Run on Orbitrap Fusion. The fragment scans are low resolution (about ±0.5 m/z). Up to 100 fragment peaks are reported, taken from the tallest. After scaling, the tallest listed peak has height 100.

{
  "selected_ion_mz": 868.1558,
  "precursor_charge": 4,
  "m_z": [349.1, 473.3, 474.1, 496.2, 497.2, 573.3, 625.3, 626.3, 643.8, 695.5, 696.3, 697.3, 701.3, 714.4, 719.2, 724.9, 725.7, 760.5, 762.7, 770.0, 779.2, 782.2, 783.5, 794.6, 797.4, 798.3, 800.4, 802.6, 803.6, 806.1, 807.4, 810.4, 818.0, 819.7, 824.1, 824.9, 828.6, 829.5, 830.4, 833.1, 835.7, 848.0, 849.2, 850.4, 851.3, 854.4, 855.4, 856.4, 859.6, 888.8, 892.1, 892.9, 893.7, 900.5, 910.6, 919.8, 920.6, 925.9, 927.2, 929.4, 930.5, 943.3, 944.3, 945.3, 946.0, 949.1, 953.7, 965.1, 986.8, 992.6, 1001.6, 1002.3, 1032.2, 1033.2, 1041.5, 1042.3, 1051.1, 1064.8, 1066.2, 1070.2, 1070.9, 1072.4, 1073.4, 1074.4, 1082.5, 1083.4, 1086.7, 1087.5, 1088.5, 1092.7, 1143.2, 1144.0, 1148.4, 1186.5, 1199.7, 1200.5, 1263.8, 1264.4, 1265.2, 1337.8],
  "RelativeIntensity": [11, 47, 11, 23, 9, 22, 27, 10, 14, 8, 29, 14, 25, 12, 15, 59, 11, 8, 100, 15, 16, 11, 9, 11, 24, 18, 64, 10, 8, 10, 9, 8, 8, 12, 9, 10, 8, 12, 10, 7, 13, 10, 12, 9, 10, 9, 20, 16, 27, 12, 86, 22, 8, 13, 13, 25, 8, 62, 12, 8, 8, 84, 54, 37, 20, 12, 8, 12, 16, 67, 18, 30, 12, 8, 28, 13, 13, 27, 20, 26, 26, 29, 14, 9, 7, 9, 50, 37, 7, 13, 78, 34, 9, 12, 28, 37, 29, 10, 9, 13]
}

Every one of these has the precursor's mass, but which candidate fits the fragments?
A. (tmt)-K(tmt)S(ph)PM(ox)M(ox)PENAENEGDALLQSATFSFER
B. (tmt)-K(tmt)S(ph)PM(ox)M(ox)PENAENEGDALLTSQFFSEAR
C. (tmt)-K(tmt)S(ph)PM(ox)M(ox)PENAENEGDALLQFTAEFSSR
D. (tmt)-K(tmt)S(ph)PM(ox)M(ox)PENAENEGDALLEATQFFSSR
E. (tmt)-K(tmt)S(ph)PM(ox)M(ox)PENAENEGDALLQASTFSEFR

Candidate C, (tmt)-K(tmt)S(ph)PM(ox)M(ox)PENAENEGDALLQFTAEFSSR.

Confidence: 99%
Ion assignments:
y3 349.1
y4 496.2
y5 625.3
y6 696.3
y7 797.4
y9 1072.4
b12(2+) 965.1
b14(2+) 1051.1
b15(2+) 1086.7
b16(2+) 1143.2
b17(2+) 1199.7
b18(2+) 1263.8
b10-98(2+) 794.6
b14-98(2+) 1002.3
b3 or b11-98(2+) 851.3
b4-98 or b11(2+) 900.5
y4+i 497.2
y5+i 626.3
y6+i 697.3
y9+i 1073.4